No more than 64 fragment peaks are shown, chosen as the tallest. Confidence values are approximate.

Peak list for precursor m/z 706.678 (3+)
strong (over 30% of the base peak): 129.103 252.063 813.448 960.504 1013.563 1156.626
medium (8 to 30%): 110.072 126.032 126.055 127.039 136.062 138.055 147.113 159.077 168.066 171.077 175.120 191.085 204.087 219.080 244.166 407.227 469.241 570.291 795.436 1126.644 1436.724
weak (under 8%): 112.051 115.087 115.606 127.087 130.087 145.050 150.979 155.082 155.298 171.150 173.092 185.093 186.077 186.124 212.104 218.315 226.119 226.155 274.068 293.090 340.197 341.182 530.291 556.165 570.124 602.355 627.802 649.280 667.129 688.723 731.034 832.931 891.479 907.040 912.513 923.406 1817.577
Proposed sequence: M[Oxidation]ATDDNNNVITVPNKETPK via the M+1 peak [fairly high]
Modifications: oxidation on M1 | Chemical formula: C87H145N25O34S | Share of listed intensity explained: 48% | Protein match: Collagen alpha-3(VI) chain (A0A913YU04) | Protein positions: 1418-1436 | Measured neutral mass: 2117.012 Da (M+1 peak) | Order not shown by the fragments: M1-A2, T3-V9, P13-N14, K15-T17
Annotated peaks: {"147.113": "y1", "244.166": "y2", "602.355": "y5", "813.448": "y7", "407.227": "y7++", "912.513": "y8", "1013.563": "y9", "1126.644": "y10", "219.080": "b2", "129.103": "y1-H2O", "130.087": "y1-NH3", "226.155": "y2-H2O", "795.436": "y7-H2O", "832.931": "y15-H2O++", "155.082": "b2-CH4SO", "191.085": "a2", "340.197": "int(PNK)", "469.241": "int(PNKE)", "570.291": "int(PNKET)"}

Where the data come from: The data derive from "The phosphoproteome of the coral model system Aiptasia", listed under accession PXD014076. Derived from Exaiptasia diaphana. Sample conditions: material: whole anemones; extract: TiO2 phosphopeptide enrichment after high pH fractionation. The proteins underwent trypsin digestion. Fragment peaks have been charge-reduced to 1+ wherever their charge could be determined.